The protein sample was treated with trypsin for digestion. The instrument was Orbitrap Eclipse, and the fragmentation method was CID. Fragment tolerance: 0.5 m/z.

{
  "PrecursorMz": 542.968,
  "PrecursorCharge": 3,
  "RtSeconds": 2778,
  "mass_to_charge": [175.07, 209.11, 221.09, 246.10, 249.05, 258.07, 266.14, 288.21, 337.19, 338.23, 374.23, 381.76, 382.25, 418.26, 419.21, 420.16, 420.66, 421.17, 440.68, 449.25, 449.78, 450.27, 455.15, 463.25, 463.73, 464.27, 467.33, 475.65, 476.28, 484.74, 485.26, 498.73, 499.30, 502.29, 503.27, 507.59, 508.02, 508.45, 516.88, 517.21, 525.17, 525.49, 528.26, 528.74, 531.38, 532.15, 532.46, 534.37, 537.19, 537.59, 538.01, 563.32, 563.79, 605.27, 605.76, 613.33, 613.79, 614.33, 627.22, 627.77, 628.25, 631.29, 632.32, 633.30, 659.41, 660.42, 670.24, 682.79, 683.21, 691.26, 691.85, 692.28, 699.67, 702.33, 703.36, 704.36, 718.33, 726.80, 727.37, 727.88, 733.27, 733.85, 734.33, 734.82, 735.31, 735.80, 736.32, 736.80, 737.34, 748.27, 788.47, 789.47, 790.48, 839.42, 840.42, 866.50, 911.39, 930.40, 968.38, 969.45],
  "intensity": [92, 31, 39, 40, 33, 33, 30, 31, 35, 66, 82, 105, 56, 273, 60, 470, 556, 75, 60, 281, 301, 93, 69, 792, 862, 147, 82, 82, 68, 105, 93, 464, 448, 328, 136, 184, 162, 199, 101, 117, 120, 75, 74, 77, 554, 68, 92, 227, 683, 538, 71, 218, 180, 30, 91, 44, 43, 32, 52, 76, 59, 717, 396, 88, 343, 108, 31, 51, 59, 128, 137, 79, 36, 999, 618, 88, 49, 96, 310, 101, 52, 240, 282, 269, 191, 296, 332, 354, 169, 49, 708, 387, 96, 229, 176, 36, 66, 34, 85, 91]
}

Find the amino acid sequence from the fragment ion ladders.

Precursor m/z 542.968, charge 3+, neutral mass 1625.882 Da.

Reading the y ions from the C-terminus, with water plus a proton (19.018) as the start:
y1 175.07: +156.05 = R
y2 246.10: +71.03 = A
y3 374.23: +128.13 = Q
y4 502.29: +128.06 = Q
y5 631.29: +129.00 = E
y6 702.33: +71.04 = A
y7 839.42: +137.09 = H
y8 968.38: +128.96 = E
Difference between MH+ and the last y ion: 658.51 = a gap, left open

With a proton (1.007) as the starting point, the b ladder from the N-terminus reads:
b1 418.26: +417.25 = L/I with the terminal +304.21
b2 531.38: +113.12 = L/I
b3 659.41: +128.03 = Q
b4 788.47: +129.06 = E

Record: peptide [+304.2071]-ILQEHAEQQAR, matched; mass 1625.881 Da, calculated. Telling L from I takes more than these masses.

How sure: 99%
Assigned peaks: 175.07 y1; 246.10 y2; 374.23 y3; 502.29 y4; 631.29 y5; 702.33 y6; 839.42 y7; 420.66 y7++; 968.38 y8; 484.74 y8++; 605.76 y10++; 418.26 b1; 531.38 b2; 659.41 b3; 788.47 b4; 463.73 b5++; 498.73 b6++; 563.32 b7++; 691.85 b9++; 727.37 b10++; 613.33 y5-H2O; 537.19 parent-H2O+++; 419.21 b1 isotope; 503.27 y4 isotope; 660.42 b3 isotope; 789.47 b4 isotope